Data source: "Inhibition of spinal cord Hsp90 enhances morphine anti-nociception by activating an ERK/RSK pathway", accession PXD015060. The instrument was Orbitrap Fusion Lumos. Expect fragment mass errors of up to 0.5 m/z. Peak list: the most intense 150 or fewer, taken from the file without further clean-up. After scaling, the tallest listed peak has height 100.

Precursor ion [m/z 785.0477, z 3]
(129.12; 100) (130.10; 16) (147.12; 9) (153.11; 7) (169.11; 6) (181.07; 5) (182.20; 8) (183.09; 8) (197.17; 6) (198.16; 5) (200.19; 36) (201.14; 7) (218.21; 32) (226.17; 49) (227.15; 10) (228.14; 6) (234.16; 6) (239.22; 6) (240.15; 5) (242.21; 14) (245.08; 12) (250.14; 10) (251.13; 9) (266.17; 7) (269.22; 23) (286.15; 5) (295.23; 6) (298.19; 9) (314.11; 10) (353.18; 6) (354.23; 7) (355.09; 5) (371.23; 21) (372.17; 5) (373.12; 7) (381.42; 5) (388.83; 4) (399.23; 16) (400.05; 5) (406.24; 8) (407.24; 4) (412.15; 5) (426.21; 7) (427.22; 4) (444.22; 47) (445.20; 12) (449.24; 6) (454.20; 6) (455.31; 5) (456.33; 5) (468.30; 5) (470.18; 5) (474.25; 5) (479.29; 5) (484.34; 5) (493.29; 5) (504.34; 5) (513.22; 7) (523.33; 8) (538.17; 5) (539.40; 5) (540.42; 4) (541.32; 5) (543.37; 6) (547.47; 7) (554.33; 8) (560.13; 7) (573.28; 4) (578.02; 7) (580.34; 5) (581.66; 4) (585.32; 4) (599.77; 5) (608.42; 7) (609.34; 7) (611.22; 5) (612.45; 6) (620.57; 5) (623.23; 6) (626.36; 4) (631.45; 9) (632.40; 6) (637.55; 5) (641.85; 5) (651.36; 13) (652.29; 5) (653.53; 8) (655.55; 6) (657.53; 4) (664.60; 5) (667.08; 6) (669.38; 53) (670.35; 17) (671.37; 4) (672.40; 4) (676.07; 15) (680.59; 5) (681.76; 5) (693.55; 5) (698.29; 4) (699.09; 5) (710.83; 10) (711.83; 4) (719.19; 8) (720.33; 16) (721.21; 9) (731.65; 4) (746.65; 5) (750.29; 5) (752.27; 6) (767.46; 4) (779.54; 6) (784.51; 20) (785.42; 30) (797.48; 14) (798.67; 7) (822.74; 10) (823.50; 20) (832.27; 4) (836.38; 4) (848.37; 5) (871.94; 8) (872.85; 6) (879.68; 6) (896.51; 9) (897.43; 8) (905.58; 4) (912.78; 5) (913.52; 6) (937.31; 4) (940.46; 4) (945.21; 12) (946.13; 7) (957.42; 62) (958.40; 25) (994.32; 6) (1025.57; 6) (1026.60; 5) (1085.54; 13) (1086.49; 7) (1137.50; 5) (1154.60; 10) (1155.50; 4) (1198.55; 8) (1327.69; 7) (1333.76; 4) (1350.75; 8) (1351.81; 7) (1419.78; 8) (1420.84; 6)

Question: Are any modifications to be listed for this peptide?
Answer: Reportable modification: yes; phosphorylation on S3, oxidation on M5 and phosphorylation on S8.

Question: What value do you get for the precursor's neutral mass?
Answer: 2352.121 Da = 3 × (m/z − 1.00728).

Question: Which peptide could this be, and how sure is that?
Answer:
  AKS(+79.97)PM(+15.99)PKS(+79.97)PVEEVKPKPEAK (very high, 99%)

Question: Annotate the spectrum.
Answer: 129.12 (y1-H2O), 147.12 (y1), 200.19 (b2), 218.21 (y2), 269.22 (b3-H3PO4), 399.23 (y7(2+)), 426.21 (y4-H2O), 444.22 (y4), 445.20 (y4 M+1), 554.33 (y5-H2O), 611.22 (b5), 651.36 (y6-H2O), 652.29 (y6-H2O M+1), 669.38 (y6), 670.35 (y6 M+1), 676.07 (y12(2+)), 720.33 (b12-H2O(2+)), 797.48 (y7), 798.67 (y7 M+1), 823.50 (y14(2+)), 836.38 (b7), 871.94 (y15(2+)), 896.51 (y8), 945.21 (y17-H3PO4(2+) or y16(2+)), 1025.57 (y9), 1026.60 (y9 M+1), 1154.60 (y10), 1155.50 (y10 M+1), 1350.75 (y12), 1351.81 (y12 M+1), 1419.78 (y13-H3PO4), 1420.84 (y13-H3PO4 M+1)